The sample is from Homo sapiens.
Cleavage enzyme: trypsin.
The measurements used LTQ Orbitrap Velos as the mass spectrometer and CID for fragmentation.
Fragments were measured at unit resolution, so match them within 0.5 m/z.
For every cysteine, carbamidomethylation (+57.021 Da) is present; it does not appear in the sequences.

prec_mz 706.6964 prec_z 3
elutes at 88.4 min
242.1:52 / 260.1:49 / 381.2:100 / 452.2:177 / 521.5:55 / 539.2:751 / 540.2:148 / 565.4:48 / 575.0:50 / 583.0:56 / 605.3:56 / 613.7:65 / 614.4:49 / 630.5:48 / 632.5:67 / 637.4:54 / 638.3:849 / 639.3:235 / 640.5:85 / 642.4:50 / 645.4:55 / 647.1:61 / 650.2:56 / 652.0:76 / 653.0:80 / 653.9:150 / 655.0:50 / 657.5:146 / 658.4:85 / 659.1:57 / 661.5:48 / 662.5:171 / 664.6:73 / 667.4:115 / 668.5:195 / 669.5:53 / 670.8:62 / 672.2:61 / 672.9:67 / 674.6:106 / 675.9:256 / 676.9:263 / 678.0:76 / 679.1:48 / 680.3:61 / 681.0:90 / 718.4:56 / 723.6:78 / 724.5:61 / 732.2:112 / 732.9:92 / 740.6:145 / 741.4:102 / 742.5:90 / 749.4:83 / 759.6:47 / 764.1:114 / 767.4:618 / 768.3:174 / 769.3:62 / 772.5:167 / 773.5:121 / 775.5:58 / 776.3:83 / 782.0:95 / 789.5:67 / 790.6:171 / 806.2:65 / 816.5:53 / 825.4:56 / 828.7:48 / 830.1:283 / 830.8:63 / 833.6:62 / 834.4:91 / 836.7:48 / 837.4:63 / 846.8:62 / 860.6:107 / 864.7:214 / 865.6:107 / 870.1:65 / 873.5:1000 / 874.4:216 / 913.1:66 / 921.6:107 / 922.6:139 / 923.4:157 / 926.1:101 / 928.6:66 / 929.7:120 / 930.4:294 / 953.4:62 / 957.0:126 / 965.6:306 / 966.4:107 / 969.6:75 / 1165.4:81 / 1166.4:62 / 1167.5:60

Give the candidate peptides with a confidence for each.
#1 TSALSDETK(+4)NNWEVSALSR(+6) (99%)

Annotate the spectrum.
381.2,y3 +LSR(+6)
452.2,y4 +A
539.2,y5 +S
638.3,y6 +V
767.4,y7 +E
953.4,y8 +W
657.5,y11++ +K(+4)NN
772.5,y13++ +ET
830.1,y14++ +D
873.5,y15++ +S
930.4,y16++ +L
965.6,y17++ +A
260.1,b3 +TSA
1165.4,b11
790.6,b14++ +WEV
926.1,b17++ +SAL
969.6,b18++ +S
749.4,y7-H2O
242.1,b3-H2O
860.6,b16-H2O++
540.2,y5 isotope
639.3,y6 isotope
768.3,y7 isotope
1166.4,b11 isotope

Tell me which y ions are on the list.
y3, y4, y5, y6, y7, y8, y11, y13, y14, y15, y16 and y17.

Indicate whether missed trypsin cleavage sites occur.
Zero.